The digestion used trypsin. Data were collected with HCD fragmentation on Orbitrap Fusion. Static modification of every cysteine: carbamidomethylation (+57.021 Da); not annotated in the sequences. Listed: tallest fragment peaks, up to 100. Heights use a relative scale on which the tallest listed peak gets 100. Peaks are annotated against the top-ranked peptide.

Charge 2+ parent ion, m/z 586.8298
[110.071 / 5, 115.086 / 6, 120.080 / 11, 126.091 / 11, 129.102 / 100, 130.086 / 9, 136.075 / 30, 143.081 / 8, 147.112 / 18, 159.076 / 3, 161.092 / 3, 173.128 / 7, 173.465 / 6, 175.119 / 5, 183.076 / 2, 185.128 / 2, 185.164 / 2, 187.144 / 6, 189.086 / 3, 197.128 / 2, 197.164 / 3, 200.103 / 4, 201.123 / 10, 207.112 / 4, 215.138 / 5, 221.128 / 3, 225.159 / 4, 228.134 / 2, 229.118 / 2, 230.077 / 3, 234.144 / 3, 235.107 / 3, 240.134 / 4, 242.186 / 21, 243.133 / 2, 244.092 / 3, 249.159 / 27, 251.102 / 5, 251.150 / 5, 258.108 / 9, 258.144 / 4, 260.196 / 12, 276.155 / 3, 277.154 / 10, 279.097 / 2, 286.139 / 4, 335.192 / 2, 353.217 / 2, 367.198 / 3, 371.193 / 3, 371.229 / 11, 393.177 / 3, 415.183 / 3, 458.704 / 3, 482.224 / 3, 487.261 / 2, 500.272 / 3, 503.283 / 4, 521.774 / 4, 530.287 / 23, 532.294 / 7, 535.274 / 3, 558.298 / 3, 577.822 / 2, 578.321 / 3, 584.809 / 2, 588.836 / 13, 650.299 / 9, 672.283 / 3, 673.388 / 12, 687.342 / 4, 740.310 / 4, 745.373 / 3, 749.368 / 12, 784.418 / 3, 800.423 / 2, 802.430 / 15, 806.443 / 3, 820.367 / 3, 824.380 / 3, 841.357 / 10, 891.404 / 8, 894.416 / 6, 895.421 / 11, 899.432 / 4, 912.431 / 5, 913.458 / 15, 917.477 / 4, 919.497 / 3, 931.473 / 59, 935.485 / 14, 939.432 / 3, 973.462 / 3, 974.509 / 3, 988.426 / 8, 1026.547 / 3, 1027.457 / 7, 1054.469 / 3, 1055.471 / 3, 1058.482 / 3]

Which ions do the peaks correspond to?
y1 +K = 147.112, y2 +I = 260.196, y4 +NE = 503.283, y6 +GL = 673.388, y7 +E = 802.430, y8 +E = 931.473, y9(2+) +K = 530.287, b2 +LK = 242.186, b3 +E = 371.229, b4 +E = 500.272, b7 +GLN = 784.418, b8 +E = 913.458, b9 +I = 1026.547, y1-18 = 129.102, y1-17 = 130.086, y9-17(2+) = 521.774, b2-17 = 225.159, b3-18 = 353.217, prec-18(2+) = 577.822, prec-17(2+) = 578.321

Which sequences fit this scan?
#1 LKEEGLNEIK | 0.95

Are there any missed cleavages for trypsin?
1, on the C-terminal side of K2.

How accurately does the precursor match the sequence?
Referenced to the computed m/z of 586.8297, the error is +0.2 ppm.